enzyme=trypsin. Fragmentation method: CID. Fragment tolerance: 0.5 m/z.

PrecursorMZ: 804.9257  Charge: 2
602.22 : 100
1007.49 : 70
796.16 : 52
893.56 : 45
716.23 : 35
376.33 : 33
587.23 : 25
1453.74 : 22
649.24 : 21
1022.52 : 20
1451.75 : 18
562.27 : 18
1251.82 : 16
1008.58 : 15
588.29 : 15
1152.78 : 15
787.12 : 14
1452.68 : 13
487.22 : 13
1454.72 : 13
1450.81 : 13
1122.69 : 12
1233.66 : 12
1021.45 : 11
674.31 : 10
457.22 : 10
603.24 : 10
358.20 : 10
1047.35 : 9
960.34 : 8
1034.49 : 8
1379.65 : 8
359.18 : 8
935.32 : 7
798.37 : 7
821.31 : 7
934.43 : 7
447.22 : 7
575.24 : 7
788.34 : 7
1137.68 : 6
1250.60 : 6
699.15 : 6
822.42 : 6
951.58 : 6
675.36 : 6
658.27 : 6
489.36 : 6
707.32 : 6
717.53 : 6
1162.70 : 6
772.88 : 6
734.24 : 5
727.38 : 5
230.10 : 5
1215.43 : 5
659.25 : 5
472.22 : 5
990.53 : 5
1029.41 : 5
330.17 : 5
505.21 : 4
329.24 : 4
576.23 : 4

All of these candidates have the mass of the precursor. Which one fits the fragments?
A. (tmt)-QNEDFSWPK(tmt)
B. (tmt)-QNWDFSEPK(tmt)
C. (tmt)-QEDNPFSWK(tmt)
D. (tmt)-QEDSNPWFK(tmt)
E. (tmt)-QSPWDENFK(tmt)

(C)
Totals of matched b and y ions: 12 for A, 11 for B, 16 for C, 9 for D and 4 for E.

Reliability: firm
Identified fragments: 376.33: y1, 562.27: y2, 649.24: y3, 893.56: y5, 447.22: y5++, 1007.49: y6, 1122.69: y7, 1251.82: y8, 358.20: b1, 487.22: b2, 602.22: b3, 716.23: b4, 960.34: b6, 1047.35: b7, 1233.66: b8, 990.53: y6-NH3, 699.15: b4-NH3, 1029.41: b7-H2O, 1215.43: b8-H2O, 330.17: a1, 796.16: p-H2O++, 603.24: b3 isotope, 1008.58: y6 isotope